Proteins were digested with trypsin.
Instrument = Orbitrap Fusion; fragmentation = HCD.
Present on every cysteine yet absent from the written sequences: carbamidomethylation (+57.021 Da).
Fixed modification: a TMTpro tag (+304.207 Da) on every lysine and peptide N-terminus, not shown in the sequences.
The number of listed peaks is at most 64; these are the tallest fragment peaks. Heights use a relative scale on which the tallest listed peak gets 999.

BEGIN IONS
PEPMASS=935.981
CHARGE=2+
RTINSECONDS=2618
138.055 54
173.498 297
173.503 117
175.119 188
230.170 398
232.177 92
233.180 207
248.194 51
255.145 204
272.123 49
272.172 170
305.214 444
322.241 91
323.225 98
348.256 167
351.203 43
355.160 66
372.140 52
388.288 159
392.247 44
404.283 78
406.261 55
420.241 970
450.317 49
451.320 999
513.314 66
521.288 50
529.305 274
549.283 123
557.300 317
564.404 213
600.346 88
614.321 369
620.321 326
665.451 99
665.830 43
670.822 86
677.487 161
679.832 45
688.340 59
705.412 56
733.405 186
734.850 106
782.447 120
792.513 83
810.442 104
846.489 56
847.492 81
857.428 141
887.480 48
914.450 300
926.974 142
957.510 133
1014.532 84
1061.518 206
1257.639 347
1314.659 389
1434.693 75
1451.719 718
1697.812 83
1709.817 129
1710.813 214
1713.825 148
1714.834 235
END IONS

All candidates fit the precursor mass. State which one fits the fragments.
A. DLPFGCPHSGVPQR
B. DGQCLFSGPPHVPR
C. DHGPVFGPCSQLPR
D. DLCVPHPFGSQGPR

Choice C (DHGPVFGPCSQLPR). The number of matched b and y ions is 3 for A, 4 for B, 17 for C and 4 for D.

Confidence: 0.99
Labelled peaks: y1 = 175.119 | y2 = 272.172 | y4 = 513.314 | y5 = 600.346 | y7 = 857.428 | y8 = 914.450 | y9 = 1061.518 | y11 = 1257.639 | y12 = 1314.659 | y13 = 1451.719 | b1 = 420.241 | b2 = 557.300 | b3 = 614.321 | b5 = 810.442 | b6 = 957.510 | b7 = 1014.532 | b10^2+ = 679.832 | y2-NH3 = 255.145 | y11-H2O^2+ = 620.321 | y13-NH3 = 1434.693 | b10-H2O^2+ = 670.822 | b11-H2O^2+ = 734.850 | a1 = 392.247 | a2 = 529.305 | a5 = 782.447 | prec-H2O^2+ = 926.974 | tag ion = 305.214